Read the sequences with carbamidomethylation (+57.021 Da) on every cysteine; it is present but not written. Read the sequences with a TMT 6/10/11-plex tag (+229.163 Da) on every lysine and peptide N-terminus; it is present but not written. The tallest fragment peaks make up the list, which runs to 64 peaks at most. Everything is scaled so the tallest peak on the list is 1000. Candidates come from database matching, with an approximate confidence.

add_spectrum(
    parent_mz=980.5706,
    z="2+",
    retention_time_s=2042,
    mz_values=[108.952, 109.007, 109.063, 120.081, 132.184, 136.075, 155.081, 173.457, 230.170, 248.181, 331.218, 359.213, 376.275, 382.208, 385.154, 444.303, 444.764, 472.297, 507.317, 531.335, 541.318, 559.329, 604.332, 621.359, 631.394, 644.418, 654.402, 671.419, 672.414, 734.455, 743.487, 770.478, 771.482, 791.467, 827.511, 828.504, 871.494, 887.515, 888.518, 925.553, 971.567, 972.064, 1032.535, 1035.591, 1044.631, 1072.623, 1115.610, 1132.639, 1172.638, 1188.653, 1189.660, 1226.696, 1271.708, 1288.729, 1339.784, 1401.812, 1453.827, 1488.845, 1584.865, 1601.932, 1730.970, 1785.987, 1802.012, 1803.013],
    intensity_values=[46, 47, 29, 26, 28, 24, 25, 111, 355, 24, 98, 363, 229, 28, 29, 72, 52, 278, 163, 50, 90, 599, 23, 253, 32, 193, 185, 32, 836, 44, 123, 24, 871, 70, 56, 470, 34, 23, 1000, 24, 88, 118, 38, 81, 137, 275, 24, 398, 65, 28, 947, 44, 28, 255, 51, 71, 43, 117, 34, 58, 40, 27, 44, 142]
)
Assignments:
376.28  y1 +K
507.32  y2 +M
621.36  y3 +N
791.47  y5 +GL
888.52  y6 +P
1035.59  y7 +F
1132.64  y8 +P
1189.66  y9 +G
1288.73  y10 +V
1401.81  y11 +L
1488.85  y12 +S
1601.93  y13 +L
359.21  b1 +E
472.30  b2 +L
559.33  b3 +S
672.41  b4 +L
771.48  b5 +V
828.50  b6 +G
925.55  b7 +P
1072.62  b8 +F
1226.70  b10 +PG
1339.78  b11 +L
1453.83  b12 +N
1584.87  b13 +M
604.33  y3-NH3
871.49  y6-NH3
1115.61  y8-NH3
1172.64  y9-NH3
1271.71  y10-NH3
541.32  b3-H2O
654.40  b4-H2O
331.22  a1
444.30  a2
531.34  a3
644.42  a4
743.49  a5
1044.63  a8
971.57  p-H2O^2
972.06  p-NH3^2
155.08  internal GP
382.21  internal PGLN
120.08  immonium F
230.17  intact tag
Possible peptides:
1) ELSLVGPFPGLNMK: high
Mods: only the fixed ones
Elemental formula: C85[13C]8H152N18[15N]2O23S
Calculated monoisotopic mass: 1959.1269 Da
Explained intensity: 91%
Bonds covered: 13 of 13
Protein: Probable serine carboxypeptidase CPVL (CPVL, Q9H3G5)
Residues: 59-72
Organism: Homo sapiens
Observed mass: 1959.127 Da
Order not fixed by the main ion series: none

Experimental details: Species sampled: Homo sapiens. Sample details: material: sperm from semen; clinical group: normal. Proteins were subjected to digestion with trypsin. The measurements used Orbitrap Fusion as the mass spectrometer and HCD for fragmentation.